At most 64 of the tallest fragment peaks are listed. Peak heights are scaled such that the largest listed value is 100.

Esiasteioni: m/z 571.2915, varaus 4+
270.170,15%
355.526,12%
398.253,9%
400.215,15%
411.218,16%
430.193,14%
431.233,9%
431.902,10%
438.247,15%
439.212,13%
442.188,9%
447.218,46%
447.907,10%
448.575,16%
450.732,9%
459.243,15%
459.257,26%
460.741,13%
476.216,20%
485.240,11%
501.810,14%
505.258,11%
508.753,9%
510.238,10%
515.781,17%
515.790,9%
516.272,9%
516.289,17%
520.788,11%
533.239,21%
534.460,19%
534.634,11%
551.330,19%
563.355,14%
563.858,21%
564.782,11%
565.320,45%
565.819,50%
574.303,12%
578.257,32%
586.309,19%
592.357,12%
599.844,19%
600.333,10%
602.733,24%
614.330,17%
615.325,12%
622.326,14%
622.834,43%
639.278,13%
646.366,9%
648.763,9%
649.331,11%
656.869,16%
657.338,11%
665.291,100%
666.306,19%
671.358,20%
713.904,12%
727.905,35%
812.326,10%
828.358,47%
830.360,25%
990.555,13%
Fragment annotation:
447.218,y_4
578.257,y_5 +M
665.291,y_6 +S
828.358,y_7 +Y
615.325,y_16(3+)
439.212,b_4
459.243,b_8(2+)
515.781,b_9(2+) +L
565.320,b_10(2+) +V
622.834,b_11(2+) +D
671.358,b_12(2+) +P
447.907,b_12(3+)
727.905,b_13(2+) +L
430.193,y_4-NH3
657.338,b_6-H2O
450.732,b_8-NH3(2+)
614.330,b_11-NH3(2+)
411.218,a_4
476.216,internal SMKE
510.238,internal YSMK
565.819,b_10(2+) 13C
Candidate: GLMHVHNKLVDPLYSMKEGN [very strong, 99%]
Monoisotopic mass: 2281.1347 Da | Precursor mass error: +0.9 ppm | Backbone bonds with an ion: 10 of 19 | Protein's organism: Mus musculus | Precursor neutral mass: 2281.137 Da

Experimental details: organism=Mus musculus. Experimental condition: material: hippocampus; extract: endogenous peptide extract. A protease was not used on the sample before the peptides were measured. Note that the instrument was timsTOF HT.